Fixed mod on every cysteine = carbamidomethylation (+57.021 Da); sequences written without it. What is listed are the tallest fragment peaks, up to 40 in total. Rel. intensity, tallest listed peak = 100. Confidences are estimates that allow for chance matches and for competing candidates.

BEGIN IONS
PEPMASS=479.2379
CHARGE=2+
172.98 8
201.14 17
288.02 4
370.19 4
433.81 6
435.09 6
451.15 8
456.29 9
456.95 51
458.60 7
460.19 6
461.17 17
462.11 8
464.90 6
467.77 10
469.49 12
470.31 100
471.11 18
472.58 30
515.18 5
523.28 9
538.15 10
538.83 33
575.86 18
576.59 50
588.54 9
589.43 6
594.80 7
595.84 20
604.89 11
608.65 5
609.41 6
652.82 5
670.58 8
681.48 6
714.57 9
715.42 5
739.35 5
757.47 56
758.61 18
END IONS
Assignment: TVSDS(+79.97)IKK [85%]; or none of these [15%]
Molecular formula: C37H69N10O17P
Share of listed intensity explained: 30%
Backbone bonds with an ion: 2 of 7
Organism: Mus musculus
Residues whose order the peaks leave open: T1-V2, D4-K8
Peak labels: 670.58 -> y(5), 757.47 -> y(6), 201.14 -> b(2), 739.35 -> y(6)-H2O, 470.31 -> parent-H2O^2+

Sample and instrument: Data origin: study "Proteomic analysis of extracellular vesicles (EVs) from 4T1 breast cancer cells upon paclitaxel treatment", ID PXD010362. The origin of the sample is Mus musculus. The spectra were recorded on LTQ Orbitrap Elite. The fragment scans are low resolution (about ±0.5 m/z).